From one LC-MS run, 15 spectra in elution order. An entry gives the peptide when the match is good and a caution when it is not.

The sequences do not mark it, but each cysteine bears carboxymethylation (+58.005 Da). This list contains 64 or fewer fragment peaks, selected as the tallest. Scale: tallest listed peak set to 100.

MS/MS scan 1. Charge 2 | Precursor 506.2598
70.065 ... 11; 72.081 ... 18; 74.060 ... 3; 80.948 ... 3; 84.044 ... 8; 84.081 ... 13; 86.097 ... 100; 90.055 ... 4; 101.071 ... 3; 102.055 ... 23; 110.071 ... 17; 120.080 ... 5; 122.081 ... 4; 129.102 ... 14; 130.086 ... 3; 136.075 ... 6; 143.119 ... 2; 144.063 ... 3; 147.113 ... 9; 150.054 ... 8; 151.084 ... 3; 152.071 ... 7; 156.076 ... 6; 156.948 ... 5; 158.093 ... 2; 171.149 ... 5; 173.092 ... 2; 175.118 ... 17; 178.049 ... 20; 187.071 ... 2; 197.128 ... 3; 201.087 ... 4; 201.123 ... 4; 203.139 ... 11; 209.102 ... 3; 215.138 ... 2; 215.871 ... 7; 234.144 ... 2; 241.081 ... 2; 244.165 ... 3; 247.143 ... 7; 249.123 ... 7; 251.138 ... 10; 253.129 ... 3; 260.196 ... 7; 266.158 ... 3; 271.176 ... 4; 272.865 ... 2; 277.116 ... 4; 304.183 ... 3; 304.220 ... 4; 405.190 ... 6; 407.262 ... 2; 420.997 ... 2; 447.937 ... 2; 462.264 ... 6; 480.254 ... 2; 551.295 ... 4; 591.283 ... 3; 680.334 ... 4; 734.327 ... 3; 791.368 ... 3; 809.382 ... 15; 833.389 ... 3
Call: HKDVAEEIA
Estimated confidence: 0.80
Interpreted peaks: Imm-V at 72.081; Imm-E-H2O at 84.044; Imm-K-NH3 at 84.081; Imm-L/I at 86.097; y1 at 90.055; Imm-E at 102.055; Imm-H at 110.071; y2 at 203.139; b2 at 266.158; b7++ at 405.190; b4 at 480.254; b5 at 551.295; b6 at 680.334; b7-H2O at 791.368; b7 at 809.382

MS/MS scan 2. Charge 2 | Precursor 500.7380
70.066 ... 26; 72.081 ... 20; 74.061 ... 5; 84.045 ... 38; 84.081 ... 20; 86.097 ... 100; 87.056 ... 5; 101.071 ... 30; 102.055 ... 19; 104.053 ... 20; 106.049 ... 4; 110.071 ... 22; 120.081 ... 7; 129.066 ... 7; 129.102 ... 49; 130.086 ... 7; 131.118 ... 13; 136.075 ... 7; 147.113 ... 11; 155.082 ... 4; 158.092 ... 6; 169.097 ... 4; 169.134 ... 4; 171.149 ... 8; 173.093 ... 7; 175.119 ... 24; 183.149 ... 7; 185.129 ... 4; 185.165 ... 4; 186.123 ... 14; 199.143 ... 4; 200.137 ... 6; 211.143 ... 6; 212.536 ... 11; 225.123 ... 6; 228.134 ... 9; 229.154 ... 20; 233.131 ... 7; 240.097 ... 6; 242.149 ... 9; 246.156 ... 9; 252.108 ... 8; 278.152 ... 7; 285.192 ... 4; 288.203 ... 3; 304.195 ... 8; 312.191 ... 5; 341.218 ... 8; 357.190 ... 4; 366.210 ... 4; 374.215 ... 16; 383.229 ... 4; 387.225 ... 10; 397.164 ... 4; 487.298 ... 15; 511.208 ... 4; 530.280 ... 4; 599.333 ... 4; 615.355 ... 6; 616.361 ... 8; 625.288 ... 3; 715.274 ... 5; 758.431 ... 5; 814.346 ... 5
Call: GKVCFEMK isolated at M+1
Estimated confidence: 0.45
Interpreted peaks: Imm-V at 72.081; Imm-E-H2O at 84.045; Imm-K-NH3 at 84.081; Imm-E at 102.055; Imm-M at 104.053; Imm-F at 120.081; y1-H2O at 129.102; y1-NH3 at 130.086; y1 at 147.113; b2-NH3 at 169.097; b2 at 186.123; y2 at 278.152; b3 at 285.192; y5 at 715.274; y6 at 814.346

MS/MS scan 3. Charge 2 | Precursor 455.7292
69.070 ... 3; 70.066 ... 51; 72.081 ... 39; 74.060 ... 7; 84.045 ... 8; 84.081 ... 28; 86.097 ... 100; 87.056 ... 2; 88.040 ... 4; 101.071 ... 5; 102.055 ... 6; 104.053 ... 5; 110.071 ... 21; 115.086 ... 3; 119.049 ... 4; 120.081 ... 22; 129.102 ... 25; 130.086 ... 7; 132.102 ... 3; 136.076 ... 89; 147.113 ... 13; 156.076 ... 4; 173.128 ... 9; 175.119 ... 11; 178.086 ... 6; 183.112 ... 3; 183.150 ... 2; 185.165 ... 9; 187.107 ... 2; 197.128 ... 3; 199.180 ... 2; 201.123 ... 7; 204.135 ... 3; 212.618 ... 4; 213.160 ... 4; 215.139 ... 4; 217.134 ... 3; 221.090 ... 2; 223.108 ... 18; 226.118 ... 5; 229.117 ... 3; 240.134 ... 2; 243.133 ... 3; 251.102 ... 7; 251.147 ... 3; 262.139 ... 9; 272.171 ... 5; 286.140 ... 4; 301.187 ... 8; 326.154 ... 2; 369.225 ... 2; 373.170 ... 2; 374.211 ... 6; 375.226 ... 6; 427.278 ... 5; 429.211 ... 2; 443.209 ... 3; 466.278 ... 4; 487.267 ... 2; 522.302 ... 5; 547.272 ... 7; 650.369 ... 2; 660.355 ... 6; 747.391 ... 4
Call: YSLGDIDK
Estimated confidence: 0.85
Interpreted peaks: Imm-K-NH3 at 84.081; Imm-L/I at 86.097; Imm-D at 88.040; y1-H2O at 129.102; y1-NH3 at 130.086; Imm-Y at 136.076; y1 at 147.113; internal SL-CO at 173.128; internal SL-H2O at 183.112; internal SL at 201.123; a2 at 223.108; internal DI at 229.117; b2 at 251.102; y2 at 262.139; internal LGD at 286.140; internal SLGD at 373.170; y3 at 375.226; y5 at 547.272; y6 at 660.355; y7 at 747.391

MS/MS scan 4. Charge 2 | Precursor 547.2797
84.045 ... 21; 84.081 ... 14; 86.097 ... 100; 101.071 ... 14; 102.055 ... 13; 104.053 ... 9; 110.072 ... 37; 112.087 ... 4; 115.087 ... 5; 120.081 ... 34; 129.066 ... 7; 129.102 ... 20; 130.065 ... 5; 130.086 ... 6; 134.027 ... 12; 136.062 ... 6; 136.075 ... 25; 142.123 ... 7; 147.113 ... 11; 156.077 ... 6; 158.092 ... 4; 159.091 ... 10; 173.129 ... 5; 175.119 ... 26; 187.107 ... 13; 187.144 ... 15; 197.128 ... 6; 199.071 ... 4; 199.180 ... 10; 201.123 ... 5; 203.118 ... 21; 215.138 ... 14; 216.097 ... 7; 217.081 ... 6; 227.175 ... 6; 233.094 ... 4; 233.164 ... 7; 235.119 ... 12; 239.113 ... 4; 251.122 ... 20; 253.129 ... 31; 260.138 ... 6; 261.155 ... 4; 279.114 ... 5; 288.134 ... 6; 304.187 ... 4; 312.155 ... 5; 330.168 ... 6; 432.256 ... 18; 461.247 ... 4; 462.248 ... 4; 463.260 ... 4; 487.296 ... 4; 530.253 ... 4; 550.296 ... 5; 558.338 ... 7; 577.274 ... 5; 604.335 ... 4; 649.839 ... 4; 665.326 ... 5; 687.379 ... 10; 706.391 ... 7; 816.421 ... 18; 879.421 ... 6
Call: LTDVDSPLPH
Estimated confidence: 0.99
Interpreted peaks: Imm-L/I at 86.097; Imm-H at 110.072; y1 at 156.077; a2 at 187.144; b2-H2O at 197.128; b2 at 215.138; y2-H2O at 235.119; y2 at 253.129; b3-H2O at 312.155; b3 at 330.168; y4 at 463.260; y5 at 550.296; y6 at 665.326; y8 at 879.421

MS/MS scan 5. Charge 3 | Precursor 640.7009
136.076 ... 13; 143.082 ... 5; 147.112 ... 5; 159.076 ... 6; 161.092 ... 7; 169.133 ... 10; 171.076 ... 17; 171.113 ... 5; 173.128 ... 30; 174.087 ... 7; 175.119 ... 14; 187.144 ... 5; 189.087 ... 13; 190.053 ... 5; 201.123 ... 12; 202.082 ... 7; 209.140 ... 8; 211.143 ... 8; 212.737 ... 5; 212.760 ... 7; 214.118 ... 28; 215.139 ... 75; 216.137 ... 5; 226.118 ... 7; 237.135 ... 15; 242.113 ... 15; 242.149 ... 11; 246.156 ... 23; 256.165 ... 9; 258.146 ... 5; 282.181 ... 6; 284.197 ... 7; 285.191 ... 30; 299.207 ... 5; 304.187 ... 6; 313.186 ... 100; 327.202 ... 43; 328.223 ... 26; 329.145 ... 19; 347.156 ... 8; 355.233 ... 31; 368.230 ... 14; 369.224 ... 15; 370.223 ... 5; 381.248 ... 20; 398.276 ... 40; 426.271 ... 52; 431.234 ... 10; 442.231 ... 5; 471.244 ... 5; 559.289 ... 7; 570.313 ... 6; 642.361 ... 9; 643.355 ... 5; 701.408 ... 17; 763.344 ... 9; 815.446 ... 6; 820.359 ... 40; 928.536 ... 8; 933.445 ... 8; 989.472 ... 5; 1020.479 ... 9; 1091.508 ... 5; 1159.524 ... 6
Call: NSKPIHTTILNPHVHVI
Estimated confidence: 0.70
Interpreted peaks: a2 at 174.087; b2 at 202.082; b4++ at 214.118; y3 at 368.230; b8-H2O++ at 431.234; y6 at 701.408; y7 at 815.446; y8 at 928.536

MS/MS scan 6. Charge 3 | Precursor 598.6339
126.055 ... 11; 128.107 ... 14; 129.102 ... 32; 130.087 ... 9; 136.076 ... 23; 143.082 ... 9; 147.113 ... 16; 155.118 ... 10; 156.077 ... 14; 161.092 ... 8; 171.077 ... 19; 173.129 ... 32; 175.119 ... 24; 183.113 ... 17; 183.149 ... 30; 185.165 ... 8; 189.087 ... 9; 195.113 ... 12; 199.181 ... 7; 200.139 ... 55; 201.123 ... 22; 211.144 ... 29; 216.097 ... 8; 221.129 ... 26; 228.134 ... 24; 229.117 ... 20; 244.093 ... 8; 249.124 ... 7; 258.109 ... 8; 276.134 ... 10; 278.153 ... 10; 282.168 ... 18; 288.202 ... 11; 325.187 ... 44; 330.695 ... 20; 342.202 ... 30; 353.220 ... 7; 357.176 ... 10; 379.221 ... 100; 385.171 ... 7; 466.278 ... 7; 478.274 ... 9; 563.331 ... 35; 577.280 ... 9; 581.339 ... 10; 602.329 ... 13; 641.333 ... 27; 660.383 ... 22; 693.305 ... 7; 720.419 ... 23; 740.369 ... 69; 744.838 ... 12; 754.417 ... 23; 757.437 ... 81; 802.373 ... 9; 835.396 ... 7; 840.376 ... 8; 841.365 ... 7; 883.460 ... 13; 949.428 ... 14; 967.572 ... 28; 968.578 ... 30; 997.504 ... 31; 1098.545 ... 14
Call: ADFQEPSAEVPRPITH
Estimated confidence: 0.50
Interpreted peaks: y1 at 156.077; y11++ at 602.329; y6 at 720.419

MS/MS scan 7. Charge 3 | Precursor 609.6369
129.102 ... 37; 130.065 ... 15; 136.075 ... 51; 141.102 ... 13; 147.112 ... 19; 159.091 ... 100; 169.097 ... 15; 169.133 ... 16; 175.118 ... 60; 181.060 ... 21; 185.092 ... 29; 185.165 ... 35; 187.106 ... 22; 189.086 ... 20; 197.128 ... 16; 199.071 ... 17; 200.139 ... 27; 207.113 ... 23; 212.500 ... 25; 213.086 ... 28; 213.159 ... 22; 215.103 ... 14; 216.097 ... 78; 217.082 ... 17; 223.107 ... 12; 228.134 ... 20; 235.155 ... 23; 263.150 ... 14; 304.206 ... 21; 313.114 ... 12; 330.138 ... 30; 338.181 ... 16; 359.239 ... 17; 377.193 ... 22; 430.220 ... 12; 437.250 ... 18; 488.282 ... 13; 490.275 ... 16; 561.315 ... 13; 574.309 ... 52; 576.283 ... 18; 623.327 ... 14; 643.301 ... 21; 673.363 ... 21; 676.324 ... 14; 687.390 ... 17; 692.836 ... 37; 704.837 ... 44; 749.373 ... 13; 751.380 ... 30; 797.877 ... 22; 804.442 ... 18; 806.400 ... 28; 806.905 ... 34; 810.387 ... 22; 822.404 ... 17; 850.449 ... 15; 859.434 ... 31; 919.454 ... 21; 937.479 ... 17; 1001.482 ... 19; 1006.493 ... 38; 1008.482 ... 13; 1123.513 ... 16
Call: SQNIVTDSSSLNAEAIR, carrying a sodium ion in place of a proton (+21.982 Da) at an undetermined site
Estimated confidence: 0.90
Interpreted peaks: y1 at 175.118; b2-NH3 at 199.071; b2 at 216.097; b3-NH3 at 313.114; b3 at 330.138; y3 at 359.239; y4 at 488.282; y12++ at 643.301; y6 at 673.363; y13++ at 692.836; y14++ at 749.373; y15++ at 806.400; y15++ isotope at 806.905

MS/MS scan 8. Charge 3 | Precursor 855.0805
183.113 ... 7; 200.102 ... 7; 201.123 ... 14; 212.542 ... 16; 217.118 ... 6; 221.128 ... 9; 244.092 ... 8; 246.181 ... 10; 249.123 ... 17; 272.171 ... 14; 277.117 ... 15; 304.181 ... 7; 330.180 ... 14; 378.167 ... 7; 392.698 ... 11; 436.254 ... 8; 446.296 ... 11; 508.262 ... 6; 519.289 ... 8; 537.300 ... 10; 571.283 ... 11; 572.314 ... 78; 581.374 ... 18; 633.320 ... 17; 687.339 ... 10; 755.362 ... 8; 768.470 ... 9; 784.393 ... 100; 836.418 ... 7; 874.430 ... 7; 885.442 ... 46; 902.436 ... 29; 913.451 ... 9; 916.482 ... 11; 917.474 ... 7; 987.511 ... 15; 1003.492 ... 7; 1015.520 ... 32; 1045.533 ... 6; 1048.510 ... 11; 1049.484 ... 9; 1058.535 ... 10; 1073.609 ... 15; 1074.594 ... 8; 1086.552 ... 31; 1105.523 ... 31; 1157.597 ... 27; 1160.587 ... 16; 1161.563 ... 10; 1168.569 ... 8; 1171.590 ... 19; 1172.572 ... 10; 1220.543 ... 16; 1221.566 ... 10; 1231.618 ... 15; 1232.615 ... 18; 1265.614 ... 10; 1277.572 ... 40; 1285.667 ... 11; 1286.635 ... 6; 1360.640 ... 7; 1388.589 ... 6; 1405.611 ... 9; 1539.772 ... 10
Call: VADREPSFLAAQGN[Deamidated]GYTPDGPSGVR isolated at M+1
Estimated confidence: 0.90
Interpreted peaks: internal AQ at 200.102; y8++ at 392.698; b9++ at 508.262; b5 at 571.283; y6 at 572.314; y7 at 687.339; b7 at 755.362; y8 at 784.393; y9 at 885.442; b8 at 902.436; b9 at 1015.520; y10 at 1048.510; b10 at 1086.552; y11 at 1105.523; b11 at 1157.597; y12 at 1220.543; y13 at 1277.572; b12 at 1285.667; y14-NH3 at 1388.589; y14 at 1405.611

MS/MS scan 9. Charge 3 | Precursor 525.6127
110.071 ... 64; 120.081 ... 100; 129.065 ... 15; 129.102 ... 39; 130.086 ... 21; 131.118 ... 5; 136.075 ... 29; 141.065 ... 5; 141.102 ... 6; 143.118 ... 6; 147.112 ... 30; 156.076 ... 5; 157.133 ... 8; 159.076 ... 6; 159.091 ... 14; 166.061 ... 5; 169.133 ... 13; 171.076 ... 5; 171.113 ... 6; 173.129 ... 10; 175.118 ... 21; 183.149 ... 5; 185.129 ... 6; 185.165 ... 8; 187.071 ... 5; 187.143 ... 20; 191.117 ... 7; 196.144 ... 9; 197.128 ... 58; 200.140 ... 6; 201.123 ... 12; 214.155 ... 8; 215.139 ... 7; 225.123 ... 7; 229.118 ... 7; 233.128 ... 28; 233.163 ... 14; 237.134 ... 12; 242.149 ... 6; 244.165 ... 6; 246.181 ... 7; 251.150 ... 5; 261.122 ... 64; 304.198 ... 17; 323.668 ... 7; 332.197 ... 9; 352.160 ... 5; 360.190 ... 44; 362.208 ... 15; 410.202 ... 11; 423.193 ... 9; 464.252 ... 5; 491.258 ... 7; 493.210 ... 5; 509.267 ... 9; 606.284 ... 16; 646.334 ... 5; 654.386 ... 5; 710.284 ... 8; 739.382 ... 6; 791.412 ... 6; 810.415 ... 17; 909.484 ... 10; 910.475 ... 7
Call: QIADVHVAFQSMVK isolated at M+2
Estimated confidence: 0.99
Interpreted peaks: Imm-H at 110.071; Imm-F at 120.081; y1-H2O at 129.102; y1-NH3 at 130.086; y1 at 147.112; a2 at 214.155; b2-NH3 at 225.123; b2 at 242.149; y2 at 246.181; b6-H2O++ at 323.668; internal DVH at 352.160; y3-NH3 at 360.190; b4-H2O at 410.202; y4 at 464.252; b9++ at 491.258; b5-H2O at 509.267; b6-H2O at 646.334; y6 at 739.382; y7 at 810.415; y8 at 909.484

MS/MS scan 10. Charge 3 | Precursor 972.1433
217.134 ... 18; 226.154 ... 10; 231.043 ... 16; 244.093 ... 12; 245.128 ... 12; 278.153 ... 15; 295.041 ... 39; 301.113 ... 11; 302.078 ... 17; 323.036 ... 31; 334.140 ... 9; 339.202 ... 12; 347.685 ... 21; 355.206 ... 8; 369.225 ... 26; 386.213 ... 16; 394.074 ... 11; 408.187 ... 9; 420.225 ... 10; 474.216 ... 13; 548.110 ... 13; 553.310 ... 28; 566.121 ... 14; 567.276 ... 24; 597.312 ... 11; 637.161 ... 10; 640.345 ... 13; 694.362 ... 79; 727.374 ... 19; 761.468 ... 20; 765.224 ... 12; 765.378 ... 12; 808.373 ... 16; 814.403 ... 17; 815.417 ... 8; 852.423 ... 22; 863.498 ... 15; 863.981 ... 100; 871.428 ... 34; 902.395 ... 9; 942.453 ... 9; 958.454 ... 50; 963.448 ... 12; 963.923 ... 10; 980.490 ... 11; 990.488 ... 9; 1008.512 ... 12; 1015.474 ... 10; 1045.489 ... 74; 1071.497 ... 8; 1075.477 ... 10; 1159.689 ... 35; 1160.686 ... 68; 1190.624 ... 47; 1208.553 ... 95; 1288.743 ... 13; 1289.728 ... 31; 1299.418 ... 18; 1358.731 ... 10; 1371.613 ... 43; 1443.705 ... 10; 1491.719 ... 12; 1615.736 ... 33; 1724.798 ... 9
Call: AN[Deamidated]GNPKPTVQWMVNGEPLQSAPPNPNR
Estimated confidence: 0.85
Interpreted peaks: b3 at 244.093; y6++ at 347.685; y3 at 386.213; y5 at 597.312; y6 at 694.362; y8 at 852.423; y9 at 980.490; b10-H2O at 990.488; b10 at 1008.512; y11 at 1190.624; b16 at 1724.798

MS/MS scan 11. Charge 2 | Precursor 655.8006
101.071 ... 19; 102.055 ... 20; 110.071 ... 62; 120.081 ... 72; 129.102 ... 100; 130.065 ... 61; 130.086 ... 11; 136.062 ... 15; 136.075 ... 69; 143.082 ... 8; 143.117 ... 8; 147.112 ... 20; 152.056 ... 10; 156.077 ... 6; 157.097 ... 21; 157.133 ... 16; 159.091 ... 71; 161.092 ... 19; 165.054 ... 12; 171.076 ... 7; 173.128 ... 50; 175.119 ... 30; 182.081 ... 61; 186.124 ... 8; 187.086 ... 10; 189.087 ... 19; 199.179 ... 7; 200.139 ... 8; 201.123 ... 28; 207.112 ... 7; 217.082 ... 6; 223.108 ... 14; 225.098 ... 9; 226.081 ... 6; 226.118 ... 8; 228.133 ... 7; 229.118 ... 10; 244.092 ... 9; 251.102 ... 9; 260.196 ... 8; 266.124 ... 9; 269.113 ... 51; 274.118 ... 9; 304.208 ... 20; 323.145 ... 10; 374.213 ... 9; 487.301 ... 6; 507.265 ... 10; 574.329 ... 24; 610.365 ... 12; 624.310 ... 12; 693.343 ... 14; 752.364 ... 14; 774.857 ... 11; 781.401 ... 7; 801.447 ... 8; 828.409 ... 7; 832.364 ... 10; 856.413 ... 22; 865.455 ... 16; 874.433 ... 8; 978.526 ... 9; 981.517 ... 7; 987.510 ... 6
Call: AIGHQWYWSY
Estimated confidence: 0.99
Interpreted peaks: Imm-Q at 101.071; Imm-H at 110.071; Imm-Y at 136.075; a2 at 157.133; Imm-W at 159.091; y1 at 182.081; y2-H2O at 251.102; y2 at 269.113; internal GHQ at 323.145; b5 at 507.265; b6 at 693.343; a7 at 828.409; b7 at 856.413

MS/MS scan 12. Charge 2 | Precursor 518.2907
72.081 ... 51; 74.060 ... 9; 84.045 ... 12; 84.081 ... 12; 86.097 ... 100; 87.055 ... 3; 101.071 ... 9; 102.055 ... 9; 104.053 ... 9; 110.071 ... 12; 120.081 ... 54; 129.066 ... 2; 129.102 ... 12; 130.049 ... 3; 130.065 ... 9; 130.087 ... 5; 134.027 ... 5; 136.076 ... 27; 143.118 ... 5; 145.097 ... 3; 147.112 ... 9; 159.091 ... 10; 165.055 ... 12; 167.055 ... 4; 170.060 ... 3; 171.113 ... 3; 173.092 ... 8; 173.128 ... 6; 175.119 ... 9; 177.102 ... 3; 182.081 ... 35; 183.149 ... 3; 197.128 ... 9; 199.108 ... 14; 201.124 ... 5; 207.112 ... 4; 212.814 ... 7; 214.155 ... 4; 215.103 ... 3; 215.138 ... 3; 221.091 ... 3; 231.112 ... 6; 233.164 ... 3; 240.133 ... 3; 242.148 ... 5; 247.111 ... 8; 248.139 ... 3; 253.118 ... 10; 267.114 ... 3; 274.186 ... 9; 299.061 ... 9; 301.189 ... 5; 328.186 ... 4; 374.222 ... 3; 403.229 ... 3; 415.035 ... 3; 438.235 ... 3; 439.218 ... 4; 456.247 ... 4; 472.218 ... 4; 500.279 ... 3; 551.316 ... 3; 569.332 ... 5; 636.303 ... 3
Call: QIVDILTAY
Estimated confidence: 0.70
Interpreted peaks: Imm-V at 72.081; Imm-T at 74.060; Imm-Q-NH3 at 84.045; Imm-L/I at 86.097; a1 at 101.071; Imm-Y at 136.076; internal TA-CO at 145.097; internal TA at 173.092; y1 at 182.081; internal LT-H2O at 197.128; a2 at 214.155; internal VD at 215.103; internal LT at 215.138; b2 at 242.148; y2 at 253.118; internal IVD at 328.186; b4-H2O at 438.235; b4-NH3 at 439.218; b4 at 456.247; b5-H2O at 551.316; b5 at 569.332

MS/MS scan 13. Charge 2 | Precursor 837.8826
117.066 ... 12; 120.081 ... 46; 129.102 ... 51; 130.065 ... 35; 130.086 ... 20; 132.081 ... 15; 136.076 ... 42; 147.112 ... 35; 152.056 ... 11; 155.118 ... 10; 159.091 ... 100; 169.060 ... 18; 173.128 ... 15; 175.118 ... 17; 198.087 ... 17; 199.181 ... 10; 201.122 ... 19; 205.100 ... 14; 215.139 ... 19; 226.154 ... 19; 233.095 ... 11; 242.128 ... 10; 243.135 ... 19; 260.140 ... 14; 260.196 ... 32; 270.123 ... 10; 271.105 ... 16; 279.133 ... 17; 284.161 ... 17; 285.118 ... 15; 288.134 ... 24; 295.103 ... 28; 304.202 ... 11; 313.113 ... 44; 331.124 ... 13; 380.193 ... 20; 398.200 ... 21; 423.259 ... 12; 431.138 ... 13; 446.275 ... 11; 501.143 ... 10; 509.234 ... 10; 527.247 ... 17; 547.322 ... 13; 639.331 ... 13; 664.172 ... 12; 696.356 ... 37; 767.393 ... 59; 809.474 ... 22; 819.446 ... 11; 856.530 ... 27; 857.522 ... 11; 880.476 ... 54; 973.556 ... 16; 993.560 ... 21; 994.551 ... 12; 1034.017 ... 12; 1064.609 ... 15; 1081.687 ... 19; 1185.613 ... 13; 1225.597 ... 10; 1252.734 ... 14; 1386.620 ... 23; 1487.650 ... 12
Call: WTCCALLAGSEYLK isolated at M+1
Estimated confidence: 0.99
Interpreted peaks: y1-H2O at 129.102; y1-NH3 at 130.086; Imm-Y at 136.076; y1 at 147.112; Imm-W at 159.091; a2 at 260.140; y2 at 260.196; b2-H2O at 270.123; b2 at 288.134; y3 at 423.259; b3-H2O at 431.138; y5 at 639.331; y6 at 696.356; y7 at 767.393; y8 at 880.476; y9 at 993.560; y11 at 1225.597; y12 at 1386.620

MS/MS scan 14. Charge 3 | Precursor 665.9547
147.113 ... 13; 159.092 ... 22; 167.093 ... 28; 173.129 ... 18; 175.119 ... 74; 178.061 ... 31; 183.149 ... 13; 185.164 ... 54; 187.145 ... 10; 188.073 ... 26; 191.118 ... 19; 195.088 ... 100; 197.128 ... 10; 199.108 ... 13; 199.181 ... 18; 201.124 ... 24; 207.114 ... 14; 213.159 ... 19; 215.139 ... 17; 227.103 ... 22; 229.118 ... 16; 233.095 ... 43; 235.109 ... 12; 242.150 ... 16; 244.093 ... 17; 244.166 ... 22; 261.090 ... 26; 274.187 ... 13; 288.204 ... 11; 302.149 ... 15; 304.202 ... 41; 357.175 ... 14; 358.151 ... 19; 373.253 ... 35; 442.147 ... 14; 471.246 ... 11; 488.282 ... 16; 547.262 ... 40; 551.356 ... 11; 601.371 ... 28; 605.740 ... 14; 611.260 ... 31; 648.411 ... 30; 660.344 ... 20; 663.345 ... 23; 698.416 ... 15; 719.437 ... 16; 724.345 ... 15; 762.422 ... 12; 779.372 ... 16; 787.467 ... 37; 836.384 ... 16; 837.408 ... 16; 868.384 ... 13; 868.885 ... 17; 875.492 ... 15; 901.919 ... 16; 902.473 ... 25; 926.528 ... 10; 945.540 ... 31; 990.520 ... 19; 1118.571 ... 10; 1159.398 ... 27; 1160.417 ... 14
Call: not identified

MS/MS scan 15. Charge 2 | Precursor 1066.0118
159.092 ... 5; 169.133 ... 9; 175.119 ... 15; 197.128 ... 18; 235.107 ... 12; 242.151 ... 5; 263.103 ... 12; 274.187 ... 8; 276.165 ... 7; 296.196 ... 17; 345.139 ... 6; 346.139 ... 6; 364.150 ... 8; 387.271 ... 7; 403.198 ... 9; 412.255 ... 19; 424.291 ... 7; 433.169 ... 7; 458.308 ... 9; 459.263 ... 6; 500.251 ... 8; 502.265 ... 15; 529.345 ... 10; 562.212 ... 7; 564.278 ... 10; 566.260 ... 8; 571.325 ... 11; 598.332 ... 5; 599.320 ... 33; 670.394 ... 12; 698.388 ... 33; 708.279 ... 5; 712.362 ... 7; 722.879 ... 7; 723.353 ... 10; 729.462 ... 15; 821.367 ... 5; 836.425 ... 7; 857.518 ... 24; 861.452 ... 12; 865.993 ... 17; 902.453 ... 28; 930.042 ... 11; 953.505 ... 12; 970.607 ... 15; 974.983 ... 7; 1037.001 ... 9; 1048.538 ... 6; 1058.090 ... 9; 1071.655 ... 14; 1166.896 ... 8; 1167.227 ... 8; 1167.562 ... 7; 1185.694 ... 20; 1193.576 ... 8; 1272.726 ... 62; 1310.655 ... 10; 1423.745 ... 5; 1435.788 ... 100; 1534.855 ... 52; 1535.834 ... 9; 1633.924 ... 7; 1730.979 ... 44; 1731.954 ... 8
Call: DFTSEQIDEILQNHTEIV
Estimated confidence: 0.90
Interpreted peaks: a2 at 235.107; b2 at 263.103; b3-H2O at 346.139; b3 at 364.150; b4-H2O at 433.169; b5-H2O at 562.212; b6 at 708.279; y6 at 712.362; b7 at 821.367; y8 at 953.505; y11 at 1310.655; y12 at 1423.745

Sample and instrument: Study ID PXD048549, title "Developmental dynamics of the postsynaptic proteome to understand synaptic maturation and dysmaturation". The study's record names Callithrix jacchus and Mus musculus. Recorded for this sample: health: normal; time: adult; extract: postsynaptic density fraction. Proteins were cut into peptides with trypsin. MS/MS on Q Exactive HF-X, fragmentation by HCD.